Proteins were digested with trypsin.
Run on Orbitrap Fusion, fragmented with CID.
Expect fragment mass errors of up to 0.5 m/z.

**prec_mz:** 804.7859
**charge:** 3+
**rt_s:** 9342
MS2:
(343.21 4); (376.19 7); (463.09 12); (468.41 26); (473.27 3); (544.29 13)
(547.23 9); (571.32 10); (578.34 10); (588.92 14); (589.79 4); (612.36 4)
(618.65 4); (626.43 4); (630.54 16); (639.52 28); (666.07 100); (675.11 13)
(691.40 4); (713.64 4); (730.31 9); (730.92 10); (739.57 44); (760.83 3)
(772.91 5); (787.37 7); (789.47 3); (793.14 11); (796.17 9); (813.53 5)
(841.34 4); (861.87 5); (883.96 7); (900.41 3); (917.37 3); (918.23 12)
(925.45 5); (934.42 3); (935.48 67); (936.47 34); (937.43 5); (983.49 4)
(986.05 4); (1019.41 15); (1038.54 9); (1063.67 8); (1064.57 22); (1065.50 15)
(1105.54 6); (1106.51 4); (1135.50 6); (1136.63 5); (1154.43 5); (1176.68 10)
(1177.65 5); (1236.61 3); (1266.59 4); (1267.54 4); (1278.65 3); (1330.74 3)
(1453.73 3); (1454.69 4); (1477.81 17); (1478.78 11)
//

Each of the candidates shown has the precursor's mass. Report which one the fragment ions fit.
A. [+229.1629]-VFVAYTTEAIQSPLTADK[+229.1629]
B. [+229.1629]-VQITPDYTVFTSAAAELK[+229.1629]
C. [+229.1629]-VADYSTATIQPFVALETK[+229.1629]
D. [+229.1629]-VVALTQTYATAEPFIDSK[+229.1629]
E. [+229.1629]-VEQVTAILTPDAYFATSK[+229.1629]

[+229.1629]-VVALTQTYATAEPFIDSK[+229.1629], candidate D. In terms of matched b and y ions, the counts are 2 for A, 6 for B, 3 for C, 16 for D and 4 for E.

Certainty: 99%
Assignments: y1 +K[+229.1629] at 376.19; y3 +DS at 578.34; y4 +I at 691.40; y6 +PF at 935.48; y6 2+ at 468.41; y7 +E at 1064.57; y8 +A at 1135.50; y9 +T at 1236.61; b4 at 612.36; b8 at 1105.54; b9 +A at 1176.68; b9 2+ at 588.92; b10 2+ +T at 639.52; b11 2+ +A at 675.11; b12 +E at 1477.81; b12 2+ at 739.57; b15 2+ +PFI at 918.23; b17 2+ +DS at 1019.41; y11-NH3 at 1453.73; b7-NH3 at 925.45; b10-H2O 2+ at 630.54; b11-H2O at 1330.74; b11-H2O 2+ at 666.07; b12-H2O 2+ at 730.31; a6 at 813.53; y6 13C at 936.47; y7 13C at 1065.50; b8 13C at 1106.51; y8 13C at 1136.63; b9 13C at 1177.65; y11-NH3 13C at 1454.69; b12 13C at 1478.78